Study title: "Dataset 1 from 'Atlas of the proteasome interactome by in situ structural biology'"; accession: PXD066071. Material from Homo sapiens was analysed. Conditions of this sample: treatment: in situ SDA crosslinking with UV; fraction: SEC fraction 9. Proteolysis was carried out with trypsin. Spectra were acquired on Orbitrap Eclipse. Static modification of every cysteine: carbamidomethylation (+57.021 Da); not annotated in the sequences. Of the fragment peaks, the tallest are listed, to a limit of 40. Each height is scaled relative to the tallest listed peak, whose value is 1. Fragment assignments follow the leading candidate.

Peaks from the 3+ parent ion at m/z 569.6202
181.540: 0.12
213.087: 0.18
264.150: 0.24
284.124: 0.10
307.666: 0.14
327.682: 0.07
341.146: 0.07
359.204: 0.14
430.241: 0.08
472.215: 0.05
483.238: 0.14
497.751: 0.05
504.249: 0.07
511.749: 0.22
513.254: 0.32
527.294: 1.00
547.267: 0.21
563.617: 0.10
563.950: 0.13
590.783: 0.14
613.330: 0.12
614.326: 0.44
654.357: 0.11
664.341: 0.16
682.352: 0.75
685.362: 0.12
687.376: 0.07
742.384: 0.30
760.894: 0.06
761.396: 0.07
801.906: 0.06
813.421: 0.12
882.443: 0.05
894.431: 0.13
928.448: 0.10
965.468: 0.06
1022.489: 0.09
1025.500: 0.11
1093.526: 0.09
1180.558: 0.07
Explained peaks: y3 +PSR (359.204), y4 +A (430.241), y5 +P (527.294), y5++ (264.150), y6 +S (614.326), y6++ (307.666), y7 +A (685.362), y8 +G (742.384), y9 +A (813.421), y10 +D (928.448), y11 +P (1025.500), y11++ (513.254), b4 (472.215), b6 +PL (682.352), b8 +PD (894.431), b9 +A (965.468), b9++ (483.238), b10 +G (1022.489), b10++ (511.749), b11 +A (1093.526), b11++ (547.267), b12 +S (1180.558), b12++ (590.783), y11-H2O++ (504.249), b6-H2O (664.341), b7-H2O (761.396), a6 (654.357), precursor-H2O+++ (563.617), internal DP (213.087), internal PDA (284.124), internal PDAG (341.146), precursor-H2O+++ M+1 (563.950)
Interpretation: EARDPLPDAGASPAPSR [99%]
Mass error: +0.2 ppm; Explained intensity: 91%; Bond coverage: 10 of 16; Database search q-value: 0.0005; Protein match: Protein phosphatase 1D (PPM1D, O15297); Residues whose order the peaks leave open: E1-D4, P5-L6, P15-R17